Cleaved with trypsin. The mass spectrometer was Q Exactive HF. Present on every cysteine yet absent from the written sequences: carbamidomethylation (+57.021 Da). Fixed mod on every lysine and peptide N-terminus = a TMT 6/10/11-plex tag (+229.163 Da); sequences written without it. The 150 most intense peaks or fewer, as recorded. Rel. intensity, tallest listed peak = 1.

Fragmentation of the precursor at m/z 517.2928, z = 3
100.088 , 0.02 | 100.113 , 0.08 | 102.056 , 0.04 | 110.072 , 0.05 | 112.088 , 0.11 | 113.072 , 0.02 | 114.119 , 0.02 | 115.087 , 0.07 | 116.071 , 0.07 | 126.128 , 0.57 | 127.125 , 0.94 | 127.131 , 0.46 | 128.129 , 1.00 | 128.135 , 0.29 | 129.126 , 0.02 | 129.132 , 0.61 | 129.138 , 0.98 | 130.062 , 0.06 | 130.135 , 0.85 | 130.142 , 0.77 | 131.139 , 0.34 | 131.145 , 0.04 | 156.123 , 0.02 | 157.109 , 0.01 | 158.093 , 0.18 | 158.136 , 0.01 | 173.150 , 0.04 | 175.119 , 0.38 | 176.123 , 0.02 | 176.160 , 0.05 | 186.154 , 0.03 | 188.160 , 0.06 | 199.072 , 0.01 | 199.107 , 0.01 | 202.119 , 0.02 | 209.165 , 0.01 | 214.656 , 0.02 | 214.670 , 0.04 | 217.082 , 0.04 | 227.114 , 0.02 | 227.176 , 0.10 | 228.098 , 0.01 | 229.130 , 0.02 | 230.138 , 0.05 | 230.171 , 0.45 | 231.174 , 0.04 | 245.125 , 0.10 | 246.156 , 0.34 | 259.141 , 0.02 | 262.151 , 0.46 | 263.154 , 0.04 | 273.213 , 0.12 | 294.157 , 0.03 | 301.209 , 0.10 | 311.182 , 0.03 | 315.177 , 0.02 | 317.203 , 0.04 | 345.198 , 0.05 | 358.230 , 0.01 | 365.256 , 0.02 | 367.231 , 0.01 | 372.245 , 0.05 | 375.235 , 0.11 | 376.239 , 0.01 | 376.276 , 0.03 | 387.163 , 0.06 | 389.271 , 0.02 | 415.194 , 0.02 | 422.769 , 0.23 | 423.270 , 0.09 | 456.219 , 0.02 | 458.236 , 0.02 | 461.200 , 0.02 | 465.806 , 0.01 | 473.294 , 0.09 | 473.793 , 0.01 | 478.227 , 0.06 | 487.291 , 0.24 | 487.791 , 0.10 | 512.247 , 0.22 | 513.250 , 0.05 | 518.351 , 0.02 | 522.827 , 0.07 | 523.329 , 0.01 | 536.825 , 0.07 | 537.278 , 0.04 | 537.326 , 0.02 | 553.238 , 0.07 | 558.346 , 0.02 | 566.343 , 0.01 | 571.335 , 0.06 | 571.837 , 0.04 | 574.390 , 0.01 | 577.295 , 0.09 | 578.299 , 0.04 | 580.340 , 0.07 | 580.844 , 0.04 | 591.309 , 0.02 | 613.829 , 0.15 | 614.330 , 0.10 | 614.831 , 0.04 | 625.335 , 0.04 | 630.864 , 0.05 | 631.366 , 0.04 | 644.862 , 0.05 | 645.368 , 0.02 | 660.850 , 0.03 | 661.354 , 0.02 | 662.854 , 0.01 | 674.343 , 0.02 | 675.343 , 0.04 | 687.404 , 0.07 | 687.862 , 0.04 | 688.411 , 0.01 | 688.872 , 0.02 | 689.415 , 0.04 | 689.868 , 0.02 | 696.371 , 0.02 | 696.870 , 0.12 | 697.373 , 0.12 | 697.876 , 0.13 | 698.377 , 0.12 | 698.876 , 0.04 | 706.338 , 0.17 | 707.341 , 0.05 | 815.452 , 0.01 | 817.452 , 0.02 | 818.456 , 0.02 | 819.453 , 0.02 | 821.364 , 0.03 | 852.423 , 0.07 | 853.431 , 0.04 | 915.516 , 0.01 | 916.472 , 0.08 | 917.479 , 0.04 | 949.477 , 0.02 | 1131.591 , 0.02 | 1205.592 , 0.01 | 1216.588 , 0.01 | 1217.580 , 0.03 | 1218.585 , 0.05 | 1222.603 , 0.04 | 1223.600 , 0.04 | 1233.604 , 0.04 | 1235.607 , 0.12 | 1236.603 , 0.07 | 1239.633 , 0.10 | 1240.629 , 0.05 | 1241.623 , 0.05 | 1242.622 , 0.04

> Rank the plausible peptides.
AAKDEVSESR (99%)

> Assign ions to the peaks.
102.056 = imm. E | 112.088 = imm. R-NH3 | 126.128 = reporter ion | 127.125 = reporter ion | 127.131 = reporter ion | 128.129 = reporter ion | 128.135 = reporter ion | 129.126 = reporter ion | 129.132 = reporter ion | 129.138 = reporter ion | 130.135 = reporter ion | 130.142 = reporter ion | 131.139 = reporter ion | 131.145 = reporter ion | 157.109 = y1-H2O | 158.093 = y1-NH3 | 175.119 = y1 | 176.123 = y1 13C | 230.171 = intact tag | 231.174 = intact tag 13C | 245.125 = y2-NH3 | 262.151 = y2 | 263.154 = y2 13C | 273.213 = a1 | 301.209 = b1 | 365.256 = b3++ | 372.245 = b2 | 422.769 = b4++ | 423.270 = b4++ 13C | 461.200 = y4-NH3 | 478.227 = y4 | 487.291 = b5++ | 487.791 = b5++ 13C | 536.825 = b6++ | 537.326 = b6++ 13C | 571.335 = b7-H2O++ | 571.837 = b7-H2O++ 13C | 577.295 = y5 | 578.299 = y5 13C | 580.340 = b7++ | 580.844 = b7++ 13C | 625.335 = y9++ | 644.862 = b8++ | 645.368 = b8++ 13C | 706.338 = y6 | 707.341 = y6 13C | 821.364 = y7

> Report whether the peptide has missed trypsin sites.
Missed cleavage count: 1; located after K3.

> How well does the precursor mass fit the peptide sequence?
Error in ppm: +3.4 (calculated m/z 517.2911).

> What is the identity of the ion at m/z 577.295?
The peak at m/z 577.295 belongs to y5, i.e. the last 5 residues (VSESR), charge 1+.